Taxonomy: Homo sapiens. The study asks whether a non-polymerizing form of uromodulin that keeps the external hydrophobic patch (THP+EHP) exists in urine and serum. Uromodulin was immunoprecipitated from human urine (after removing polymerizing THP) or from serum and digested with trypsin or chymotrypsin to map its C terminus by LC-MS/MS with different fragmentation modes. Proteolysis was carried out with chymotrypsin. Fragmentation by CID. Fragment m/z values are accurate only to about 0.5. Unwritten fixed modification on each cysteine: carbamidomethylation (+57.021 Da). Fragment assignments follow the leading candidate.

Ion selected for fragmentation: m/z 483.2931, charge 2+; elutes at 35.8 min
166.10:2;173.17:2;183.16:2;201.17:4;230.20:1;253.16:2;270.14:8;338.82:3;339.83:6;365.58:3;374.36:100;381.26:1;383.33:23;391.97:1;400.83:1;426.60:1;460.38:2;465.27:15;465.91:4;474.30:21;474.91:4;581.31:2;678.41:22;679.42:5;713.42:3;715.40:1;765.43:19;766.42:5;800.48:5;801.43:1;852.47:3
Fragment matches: y1 = 166.10, y3 = 381.26, y7 = 852.47, b2 = 270.14, b3 = 383.33, b6 = 713.42, b7 = 800.48, y4-17 = 465.27, y6-18 = 678.41, y6-18^2 = 339.83, parent-18^2 = 474.30, b7 13C = 801.43
Call: IRLTTKSF
Confidence: very strong, 99%
Formula: C44H76N12O12
Precursor mass error: +1.1 ppm
Intensity explained: 41%
Bonds covered: 6 of 7
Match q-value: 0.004
From protein: Lipopolysaccharide-binding protein (LBP, P18428)
Observed mass: 964.572 Da
Peptide ends: one end was not made by the enzyme
Stretches of unproven order: none